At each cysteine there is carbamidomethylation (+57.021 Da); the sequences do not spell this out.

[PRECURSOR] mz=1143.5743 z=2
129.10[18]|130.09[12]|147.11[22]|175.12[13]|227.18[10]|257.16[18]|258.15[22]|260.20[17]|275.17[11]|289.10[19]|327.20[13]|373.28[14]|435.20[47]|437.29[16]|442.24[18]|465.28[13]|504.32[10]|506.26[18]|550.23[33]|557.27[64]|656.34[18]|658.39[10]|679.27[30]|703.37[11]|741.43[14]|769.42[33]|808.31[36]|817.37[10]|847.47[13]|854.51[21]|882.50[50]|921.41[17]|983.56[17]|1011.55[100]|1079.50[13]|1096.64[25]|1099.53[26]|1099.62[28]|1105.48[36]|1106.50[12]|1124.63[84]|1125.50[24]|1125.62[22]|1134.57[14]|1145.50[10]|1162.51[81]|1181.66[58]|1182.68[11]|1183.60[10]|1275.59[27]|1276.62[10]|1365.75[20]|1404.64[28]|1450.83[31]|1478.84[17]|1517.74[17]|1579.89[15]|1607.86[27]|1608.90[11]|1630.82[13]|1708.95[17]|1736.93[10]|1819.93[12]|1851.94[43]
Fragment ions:
m/z 147.11: y1+ +K
m/z 275.17: y2+ +Q
m/z 435.20: y3+ +C
m/z 550.23: y4+ +D
m/z 679.27: y5+ +E
m/z 808.31: y6+ +E
m/z 921.41: y7+ +I
m/z 1105.48: y9+ +PS
m/z 1162.51: y10+ +G
m/z 1275.59: y11+ +L
m/z 1404.64: y12+ +E
m/z 442.24: b4+
m/z 557.27: b5+ +D
m/z 656.34: b6+ +V
m/z 769.42: b7+ +L
m/z 882.50: b8+ +L
m/z 1011.55: b9+ +E
m/z 1124.63: b10+ +L
m/z 1181.66: b11+ +G
m/z 1365.75: b13+ +PS
m/z 1478.84: b14+ +I
m/z 1607.86: b15+ +E
m/z 1851.94: b17+ +ED
m/z 129.10: y1-H2O+
m/z 130.09: y1-NH3+
m/z 257.16: y2-H2O+
m/z 258.15: y2-NH3+
m/z 741.43: a7+
m/z 854.51: a8+
m/z 983.56: a9+
m/z 1096.64: a10+
m/z 1450.83: a14+
m/z 1134.57: prec-H2O++
m/z 227.18: internal LL
m/z 289.10: internal CQ
Putative peptide: LGRDDVLLELGPSIEEDCQK (firm)
Mods: only the fixed ones; Molecular formula: C96H160N26O36S; Calculated monoisotopic mass: 2285.1209 Da; Cleavages seen: 15 of 19; Source protein: Myeloid differentiation primary response protein MyD88 (MYD88, Q99836); Residues: 96-115; Order not fixed by the main ion series: L1-D4, P12-S13

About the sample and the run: Material from Homo sapiens was analysed. Sample conditions: clinical group: histologically normal; time: adult; material: monocytes; extract: basic reversed-phase peptide fractionation; method: basic reversed-phase fractionation, LTQ Orbitrap Elite; fraction: 02. Digestion: trypsin. Acquired with HCD fragmentation.